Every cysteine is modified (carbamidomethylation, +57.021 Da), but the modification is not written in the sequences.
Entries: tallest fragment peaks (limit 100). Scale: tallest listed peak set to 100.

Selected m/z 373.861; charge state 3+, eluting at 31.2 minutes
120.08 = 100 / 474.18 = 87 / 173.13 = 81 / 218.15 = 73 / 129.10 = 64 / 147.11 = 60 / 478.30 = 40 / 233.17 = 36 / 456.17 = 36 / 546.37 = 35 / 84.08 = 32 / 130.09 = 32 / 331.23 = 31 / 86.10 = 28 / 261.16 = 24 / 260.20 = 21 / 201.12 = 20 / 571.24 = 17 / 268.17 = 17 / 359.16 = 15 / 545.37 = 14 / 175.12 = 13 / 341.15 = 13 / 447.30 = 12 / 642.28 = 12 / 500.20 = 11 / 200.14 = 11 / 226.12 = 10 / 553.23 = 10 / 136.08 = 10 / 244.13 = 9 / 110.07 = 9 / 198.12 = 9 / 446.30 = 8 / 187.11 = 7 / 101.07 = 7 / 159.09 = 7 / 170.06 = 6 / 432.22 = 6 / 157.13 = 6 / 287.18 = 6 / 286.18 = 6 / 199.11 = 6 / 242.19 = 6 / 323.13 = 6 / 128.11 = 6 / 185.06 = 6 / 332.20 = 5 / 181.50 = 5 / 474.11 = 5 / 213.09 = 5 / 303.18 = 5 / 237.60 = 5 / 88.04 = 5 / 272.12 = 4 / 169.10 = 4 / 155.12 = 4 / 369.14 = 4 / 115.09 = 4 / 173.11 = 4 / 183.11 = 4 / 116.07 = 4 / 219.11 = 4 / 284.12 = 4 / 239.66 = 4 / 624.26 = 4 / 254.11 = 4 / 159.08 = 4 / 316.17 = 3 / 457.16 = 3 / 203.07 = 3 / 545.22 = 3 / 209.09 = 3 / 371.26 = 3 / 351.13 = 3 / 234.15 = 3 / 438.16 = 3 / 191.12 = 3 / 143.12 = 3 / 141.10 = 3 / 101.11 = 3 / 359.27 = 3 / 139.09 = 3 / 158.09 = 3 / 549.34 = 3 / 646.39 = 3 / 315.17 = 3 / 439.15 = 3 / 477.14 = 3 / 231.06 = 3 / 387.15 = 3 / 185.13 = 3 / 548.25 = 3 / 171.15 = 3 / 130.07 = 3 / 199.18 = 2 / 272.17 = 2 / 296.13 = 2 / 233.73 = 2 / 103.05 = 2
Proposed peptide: DDKDPAFLAK
Confidence: 99%
Molecular formula: C50H78N12O17 | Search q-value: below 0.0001 | Protein: Elongation factor 1-gamma, putative (TGME49_300140, A0A125YG45) | Protein positions: 36-45 | Taxon: Toxoplasma gondii | Stretches of unproven order: none
Interpreted peaks:
ion	m/z
Imm-F	120.08
b4	474.18
y2	218.15
y1-H2O	129.10
y1	147.11
y4	478.30
internal FL-CO	233.17
b4-H2O	456.17
Imm-K-NH3	84.08
y1-NH3	130.09
y3	331.23
Imm-L/I	86.10
internal FL	261.16
y2-NH3	201.12
b5	571.24
b3	359.16
b3-H2O	341.15
b6	642.28
y2-H2O	200.14
b5-H2O	553.23
internal DK	244.13
internal LA-CO	157.13
internal AFL	332.20
internal DP	213.09
b4²⁺	237.60
a1	88.04
internal PA	169.10
internal AF	219.11
internal DPA	284.12
y4²⁺	239.66
b6-H2O	624.26
internal PAF	316.17
b4-NH3	457.16
a2	203.07
internal AF-CO	191.12
internal PA-CO	141.10
Imm-K	101.11
y5	549.34
y6	646.39
b2	231.06
internal LA	185.13

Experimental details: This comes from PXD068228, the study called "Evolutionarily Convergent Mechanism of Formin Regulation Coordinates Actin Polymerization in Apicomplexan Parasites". The sample comes from Toxoplasma gondii ME49. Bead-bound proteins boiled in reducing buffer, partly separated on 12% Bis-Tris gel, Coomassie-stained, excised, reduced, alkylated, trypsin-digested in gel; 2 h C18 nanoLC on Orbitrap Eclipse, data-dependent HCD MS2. Sample details: strain: ME49; extract: in-gel tryptic digest. Digestion protease: trypsin. Spectra from Orbitrap Eclipse.